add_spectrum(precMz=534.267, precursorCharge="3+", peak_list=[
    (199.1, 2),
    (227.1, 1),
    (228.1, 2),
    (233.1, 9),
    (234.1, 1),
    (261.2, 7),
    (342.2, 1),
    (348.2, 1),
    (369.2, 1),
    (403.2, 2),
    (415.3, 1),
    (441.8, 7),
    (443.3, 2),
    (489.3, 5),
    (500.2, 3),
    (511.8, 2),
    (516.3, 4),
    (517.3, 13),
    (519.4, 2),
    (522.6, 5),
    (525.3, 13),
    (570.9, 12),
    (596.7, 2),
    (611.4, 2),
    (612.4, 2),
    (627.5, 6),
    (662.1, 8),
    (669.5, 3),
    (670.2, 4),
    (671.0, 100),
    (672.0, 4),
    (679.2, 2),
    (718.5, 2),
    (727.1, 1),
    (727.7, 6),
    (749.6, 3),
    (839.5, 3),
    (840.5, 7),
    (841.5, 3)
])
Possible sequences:
1) FLSLYGDQIDMHR(+6) 99%
Modifications: a heavy SILAC label on R13; Molecular formula: C65[13C]6H107N19O21S; Intensity explained: 59%; Backbone bonds with an ion: 5 of 12; Taxon: Homo sapiens; Precursor neutral mass: 1599.779 Da
Annotated peaks: 233.1 (a2) | 261.2 (b2) | 489.3 (y8++) | 519.4 (b9++) | 570.9 (y9++) | 627.5 (y10++) | 662.1 (y11-H2O++) | 671.0 (y11++)

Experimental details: The sample comes from Homo sapiens. Affinity purification of GFP-tagged H/ACA RNP proteins (NAF1, NHP2, GAR1) from inducible HEK293 cells with SILAC labelling against control cells without the tagged protein. The aim is to map the interactome and the assembly intermediates of box H/ACA RNPs. Experimental condition: strain: Flp-In T-REx 293; material: cells; time: 3 h induction. Enzyme used for proteolysis: trypsin. Run on LTQ Orbitrap Elite. MS2 resolution: low (0.5 m/z tolerance).